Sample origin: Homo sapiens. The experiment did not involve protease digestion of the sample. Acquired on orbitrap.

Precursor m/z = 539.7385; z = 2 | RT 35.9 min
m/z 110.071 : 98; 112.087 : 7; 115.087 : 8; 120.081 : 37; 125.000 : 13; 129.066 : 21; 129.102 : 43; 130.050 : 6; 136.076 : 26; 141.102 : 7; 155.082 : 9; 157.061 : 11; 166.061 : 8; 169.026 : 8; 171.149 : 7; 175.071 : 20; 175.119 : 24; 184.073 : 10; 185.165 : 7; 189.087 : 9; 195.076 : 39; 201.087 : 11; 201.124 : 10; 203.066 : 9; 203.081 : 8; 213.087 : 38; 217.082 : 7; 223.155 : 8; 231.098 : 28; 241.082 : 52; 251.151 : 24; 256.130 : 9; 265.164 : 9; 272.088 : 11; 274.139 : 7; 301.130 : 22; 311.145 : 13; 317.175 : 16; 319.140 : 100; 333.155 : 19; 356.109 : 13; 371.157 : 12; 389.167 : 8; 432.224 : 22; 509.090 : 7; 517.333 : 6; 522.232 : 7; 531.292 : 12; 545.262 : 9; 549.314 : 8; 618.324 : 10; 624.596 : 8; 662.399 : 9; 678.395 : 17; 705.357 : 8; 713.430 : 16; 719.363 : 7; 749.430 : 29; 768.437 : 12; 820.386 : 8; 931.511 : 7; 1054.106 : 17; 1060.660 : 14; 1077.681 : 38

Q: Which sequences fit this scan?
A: EEDSSVIHY
ID confidence: 0.99

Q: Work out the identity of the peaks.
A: 110.071 is Imm-H | 136.076 is Imm-Y | 231.098 is a2 | 241.082 is b2-H2O | 256.130 is int SSV-H2O | 274.139 is int SSV | 301.130 is y2-H2O | 319.140 is y2 | 356.109 is b3-H2O | 389.167 is int DSSV | 432.224 is y3 | 531.292 is y4 | 618.324 is y5 | 705.357 is y6 | 820.386 is y7

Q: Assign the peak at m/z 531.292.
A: m/z 531.292 corresponds to y4, i.e. the last 4 residues (VIHY), charge 1+.